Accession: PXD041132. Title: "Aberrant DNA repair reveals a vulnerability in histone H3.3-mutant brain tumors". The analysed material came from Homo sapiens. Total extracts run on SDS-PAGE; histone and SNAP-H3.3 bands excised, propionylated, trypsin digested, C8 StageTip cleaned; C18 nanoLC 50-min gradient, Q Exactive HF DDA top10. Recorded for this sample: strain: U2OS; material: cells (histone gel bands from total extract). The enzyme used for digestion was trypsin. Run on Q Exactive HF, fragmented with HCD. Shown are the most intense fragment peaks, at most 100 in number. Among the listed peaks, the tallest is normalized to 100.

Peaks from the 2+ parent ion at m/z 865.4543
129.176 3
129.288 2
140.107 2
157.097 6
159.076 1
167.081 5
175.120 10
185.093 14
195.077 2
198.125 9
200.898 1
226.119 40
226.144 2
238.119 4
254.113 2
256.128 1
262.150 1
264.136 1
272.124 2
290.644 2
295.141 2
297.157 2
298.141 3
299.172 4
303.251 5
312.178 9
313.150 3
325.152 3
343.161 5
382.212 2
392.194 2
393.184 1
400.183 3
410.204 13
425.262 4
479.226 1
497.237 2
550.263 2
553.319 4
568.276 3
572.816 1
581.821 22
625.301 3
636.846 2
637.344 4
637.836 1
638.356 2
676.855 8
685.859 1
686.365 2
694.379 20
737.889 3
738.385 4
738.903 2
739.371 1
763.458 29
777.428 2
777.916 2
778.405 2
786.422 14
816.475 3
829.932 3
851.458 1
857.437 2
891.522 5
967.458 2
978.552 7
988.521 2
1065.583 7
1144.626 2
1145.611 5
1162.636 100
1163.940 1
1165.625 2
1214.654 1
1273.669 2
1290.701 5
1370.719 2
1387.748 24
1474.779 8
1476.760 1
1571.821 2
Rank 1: ASPSPQPSSQPLQIHR 0.99
Chemical formula: C74H120N24O24; Mass error: +1.9 ppm; Intensity explained: 86%; Cleavages seen: 14 of 15; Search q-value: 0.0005; Protein's organism: Homo sapiens; Precursor neutral mass: 1728.894 Da
Assigned peaks:
175.12,y1
312.18,y2
425.26,y3
553.32,y4
763.46,y6
891.52,y7
978.55,y8
1065.58,y9
1162.64,y10
581.82,y10++
1290.70,y11
1387.75,y12
694.38,y12++
1474.78,y13
737.89,y13++
1571.82,y14
786.42,y14++
829.93,y15++
159.08,b2
256.13,b3
343.16,b4
568.28,b6
967.46,b10
778.41,b15++
1144.63,y10-H2O
1145.61,y10-NH3
572.82,y10-H2O++
1273.67,y11-NH3
636.85,y11-H2O++
637.34,y11-NH3++
1370.72,y12-NH3
685.86,y12-NH3++
777.92,y14-NH3++
238.12,b3-H2O
325.15,b4-H2O
550.26,b6-H2O
157.10,SP-CO internal
167.08,SP-H2O internal
185.09,SP internal
198.13,PQ-CO internal
226.12,PQ internal
254.11,SPS-H2O internal
272.12,SPS internal
295.14,SPQ-H2O internal
313.15,SPQ internal
400.18,QPSS internal
410.20,PSPQ internal
497.24,PQPSS internal
686.37,y12-NH3++ isotope
738.39,y13++ isotope